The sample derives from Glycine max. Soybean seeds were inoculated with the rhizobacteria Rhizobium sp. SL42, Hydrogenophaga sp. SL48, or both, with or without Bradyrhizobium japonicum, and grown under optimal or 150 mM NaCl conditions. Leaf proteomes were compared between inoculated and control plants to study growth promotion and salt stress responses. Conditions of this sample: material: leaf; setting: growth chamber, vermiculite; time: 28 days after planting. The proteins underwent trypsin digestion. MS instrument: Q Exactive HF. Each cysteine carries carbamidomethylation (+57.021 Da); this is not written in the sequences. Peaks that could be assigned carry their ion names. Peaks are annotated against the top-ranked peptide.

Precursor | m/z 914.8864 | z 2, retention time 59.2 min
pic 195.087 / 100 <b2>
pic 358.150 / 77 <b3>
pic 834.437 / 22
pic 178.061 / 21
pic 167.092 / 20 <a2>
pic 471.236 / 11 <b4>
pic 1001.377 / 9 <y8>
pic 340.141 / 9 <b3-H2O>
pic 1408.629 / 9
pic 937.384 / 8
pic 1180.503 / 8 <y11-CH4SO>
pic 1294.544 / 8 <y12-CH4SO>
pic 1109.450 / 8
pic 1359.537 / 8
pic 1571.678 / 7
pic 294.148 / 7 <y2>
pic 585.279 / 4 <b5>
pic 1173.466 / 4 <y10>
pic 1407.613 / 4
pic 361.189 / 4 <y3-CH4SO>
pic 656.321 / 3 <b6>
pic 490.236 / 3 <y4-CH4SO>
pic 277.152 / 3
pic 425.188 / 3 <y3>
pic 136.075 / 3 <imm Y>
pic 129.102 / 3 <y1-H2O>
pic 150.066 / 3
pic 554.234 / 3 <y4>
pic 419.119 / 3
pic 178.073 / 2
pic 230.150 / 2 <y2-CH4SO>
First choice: GHYLNATAGTCEEMM(ox)K
ID confidence: 90%
Other possibilities: GHYLNATAGTCEEM(ox)MK (5%)
Calculated monoisotopic mass: 1827.7590 Da
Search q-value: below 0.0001
Measured neutral mass: 1827.758 Da
Order not shown by the fragments: G1-H2, T7-A8, G9-E12, M15-K16